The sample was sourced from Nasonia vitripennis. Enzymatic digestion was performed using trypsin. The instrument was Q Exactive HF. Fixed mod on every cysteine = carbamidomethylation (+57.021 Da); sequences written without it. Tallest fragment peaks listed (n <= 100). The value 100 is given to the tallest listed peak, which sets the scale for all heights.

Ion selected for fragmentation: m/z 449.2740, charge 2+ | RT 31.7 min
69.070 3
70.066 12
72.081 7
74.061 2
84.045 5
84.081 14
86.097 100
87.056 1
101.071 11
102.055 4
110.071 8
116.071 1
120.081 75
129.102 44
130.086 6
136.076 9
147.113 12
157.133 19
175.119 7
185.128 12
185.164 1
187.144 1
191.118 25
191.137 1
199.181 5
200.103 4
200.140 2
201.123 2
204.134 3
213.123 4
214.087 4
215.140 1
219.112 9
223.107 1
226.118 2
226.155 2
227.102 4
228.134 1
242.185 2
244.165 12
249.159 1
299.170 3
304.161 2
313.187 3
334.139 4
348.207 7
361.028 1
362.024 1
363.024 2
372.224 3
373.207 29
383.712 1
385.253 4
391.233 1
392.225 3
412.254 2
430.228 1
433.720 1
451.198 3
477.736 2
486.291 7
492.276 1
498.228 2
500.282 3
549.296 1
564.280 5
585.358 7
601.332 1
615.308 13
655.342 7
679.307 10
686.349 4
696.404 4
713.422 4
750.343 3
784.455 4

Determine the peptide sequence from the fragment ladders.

From precursor m/z 449.2740 and charge 2+, the neutral mass comes to 896.533 Da.

y fragments, read from the C-terminus, starting with one water and one proton (19.018):
y1 147.113: +128.095 = K
y3 373.207: +226.094 = a gap, perhaps E + P
y4 486.291: +113.084 = L/I
y5 585.358: +99.067 = V
y6 713.422: +128.064 = Q
y7 784.455: +71.033 = A
Subtract the last y ion from the whole peptide (MH+): 113.09 = L/I

b series, N-terminal residue first, counted from a proton (1.007):
b2 185.128: +184.121 = a gap, perhaps A + L/I
b3 313.187: +128.059 = Q
b4 412.254: +99.067 = V

Result: LAQVL[gap 226.094]K, incomplete where a mass is shown. Leu and Ile weigh the same, so both are written L.

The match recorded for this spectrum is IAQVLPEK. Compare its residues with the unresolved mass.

PE accounts for the 226.094 gap (calc. 226.095).
Total: 896.533 Da calculated, 896.533 Da from the precursor.

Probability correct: 99%
Marked peaks: imm(P) 70.066 | imm(V) 72.081 | imm(E-H2O) 84.045 | imm(K-NH3) 84.081 | imm(L/I) 86.097 | imm(Q) 101.071 | imm(E) 102.055 | y1-H2O 129.102 | y1-NH3 130.086 | y1 147.113 | a2 157.133 | b2 185.128 | internal-AQ 200.103 | internal-QV-CO 200.140 | internal-PE 227.102 | internal-QV 228.134 | internal-AQV 299.170 | b3 313.187 | y6-H2O++ 348.207 | y3 373.207 | b4 412.254 | y4 486.291 | y5 585.358 | y6 713.422 | y7 784.455
Probable second peptide in the scan: FADLM(+15.99)ER (2+), giving y1 175.119 | b2 219.112 | y2 304.161 | b3 334.139 | y3 451.198 | y4 564.280 | y5 679.307 | y6 750.343